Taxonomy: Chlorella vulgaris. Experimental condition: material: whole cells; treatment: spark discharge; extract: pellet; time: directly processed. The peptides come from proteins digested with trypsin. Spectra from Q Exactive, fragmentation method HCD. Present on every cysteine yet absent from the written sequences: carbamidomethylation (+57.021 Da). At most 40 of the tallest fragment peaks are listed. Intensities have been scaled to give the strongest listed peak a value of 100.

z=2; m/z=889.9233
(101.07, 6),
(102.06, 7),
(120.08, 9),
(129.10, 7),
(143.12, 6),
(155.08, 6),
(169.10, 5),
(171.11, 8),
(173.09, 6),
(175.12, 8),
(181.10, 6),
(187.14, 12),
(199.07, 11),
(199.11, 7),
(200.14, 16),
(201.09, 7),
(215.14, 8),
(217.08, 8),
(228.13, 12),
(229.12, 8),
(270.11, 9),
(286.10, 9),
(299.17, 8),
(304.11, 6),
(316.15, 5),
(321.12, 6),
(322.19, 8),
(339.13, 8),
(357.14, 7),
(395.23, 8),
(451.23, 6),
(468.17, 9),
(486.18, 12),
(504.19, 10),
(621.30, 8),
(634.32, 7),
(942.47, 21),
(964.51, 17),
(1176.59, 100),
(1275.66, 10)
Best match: EASSEVPDGTILEEFR
Confidence in the match: fairly confident, 90%
Molecular formula: C76H119N19O30
Monoisotopic mass: 1777.8370 Da
Error: -2.8 ppm
Matched intensity: 65%
Bonds covered: 7 of 15
Organism: Chlorella vulgaris
Neutral mass: 1777.832 Da
Residues whose order the peaks leave open: E1-A2, S3-E5, P7-D8, G9-E13
Fragment ions: a1 (102.06) | Imm-F (120.08) | a2 (173.09) | y1 (175.12) | internal TI-CO (187.14) | internal SE-H2O (199.07) | b2 (201.09) | internal TI (215.14) | internal SE (217.08) | internal EV (229.12) | b3-H2O (270.11) | internal SSE-H2O (286.10) | internal SSE (304.11) | internal SEV (316.15) | y2 (322.19) | b4-H2O (357.14) | y3 (451.23) | b5-H2O (486.18) | b5 (504.19) | y8 (964.51) | y10 (1176.59) | y11 (1275.66)